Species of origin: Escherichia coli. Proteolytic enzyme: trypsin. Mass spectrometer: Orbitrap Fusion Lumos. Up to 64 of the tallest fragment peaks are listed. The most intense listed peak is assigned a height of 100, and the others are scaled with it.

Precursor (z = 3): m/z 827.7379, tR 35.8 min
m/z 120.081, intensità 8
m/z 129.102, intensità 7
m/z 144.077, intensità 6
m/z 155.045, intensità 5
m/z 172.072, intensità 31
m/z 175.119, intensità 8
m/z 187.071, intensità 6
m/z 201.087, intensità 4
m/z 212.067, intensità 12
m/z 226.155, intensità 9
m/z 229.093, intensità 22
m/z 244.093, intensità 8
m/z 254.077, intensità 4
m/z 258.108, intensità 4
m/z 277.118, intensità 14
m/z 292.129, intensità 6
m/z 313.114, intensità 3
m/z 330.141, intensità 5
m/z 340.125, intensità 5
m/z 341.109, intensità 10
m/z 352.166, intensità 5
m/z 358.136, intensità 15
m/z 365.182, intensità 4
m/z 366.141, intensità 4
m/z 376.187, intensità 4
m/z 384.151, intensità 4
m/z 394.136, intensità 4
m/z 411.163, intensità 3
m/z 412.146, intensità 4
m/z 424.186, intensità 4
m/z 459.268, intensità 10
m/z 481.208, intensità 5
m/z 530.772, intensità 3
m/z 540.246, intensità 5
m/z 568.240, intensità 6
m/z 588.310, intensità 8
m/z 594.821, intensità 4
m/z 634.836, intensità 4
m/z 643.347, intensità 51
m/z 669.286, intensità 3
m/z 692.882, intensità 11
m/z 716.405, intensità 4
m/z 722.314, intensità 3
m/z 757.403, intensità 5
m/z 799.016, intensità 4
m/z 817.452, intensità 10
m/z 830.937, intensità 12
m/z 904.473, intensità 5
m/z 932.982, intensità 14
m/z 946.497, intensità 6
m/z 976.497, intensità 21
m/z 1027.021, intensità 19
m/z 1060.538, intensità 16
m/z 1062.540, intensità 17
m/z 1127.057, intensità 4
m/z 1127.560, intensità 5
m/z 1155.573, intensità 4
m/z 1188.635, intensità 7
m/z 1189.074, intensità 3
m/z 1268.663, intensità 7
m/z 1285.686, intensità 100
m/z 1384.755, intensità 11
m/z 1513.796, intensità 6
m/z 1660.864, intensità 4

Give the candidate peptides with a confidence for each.
NGGEATSGFFEVPKNETKENGIR [99%]

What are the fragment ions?
175.12 y(1); 459.27 y(4); 588.31 y(5); 716.41 y(6); 817.45 y(7); 946.50 y(8); 1060.54 y(9); 530.77 y(9)(2+); 1188.64 y(10); 594.82 y(10)(2+); 1285.69 y(11); 643.35 y(11)(2+); 1384.76 y(12); 692.88 y(12)(2+); 1513.80 y(13); 757.40 y(13)(2+); 1660.86 y(14); 830.94 y(14)(2+); 904.47 y(15)(2+); 932.98 y(16)(2+); 976.50 y(17)(2+); 1027.02 y(18)(2+); 1062.54 y(19)(2+); 1127.06 y(20)(2+); 1155.57 y(21)(2+); 172.07 b(2); 229.09 b(3); 358.14 b(4); 1268.66 y(11)-NH3; 634.84 y(11)-NH3(2+); 155.05 b(2)-NH3; 212.07 b(3)-NH3; 340.13 b(4)-H2O; 341.11 b(4)-NH3; 411.16 b(5)-H2O; 412.15 b(5)-NH3; 144.08 a(2); 330.14 a(4); 187.07 int GE; 201.09 int EA; 226.16 int PK; 244.09 int NE; 258.11 int GEA; 277.12 int FE; 292.13 int SGF; 352.17 int GFF; 376.19 int FEV; 424.19 int FFE; 481.21 int GFFE; 120.08 immonium F; 1127.56 y(20)(2+) 13C

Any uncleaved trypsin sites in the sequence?
2, located after K14 and K18.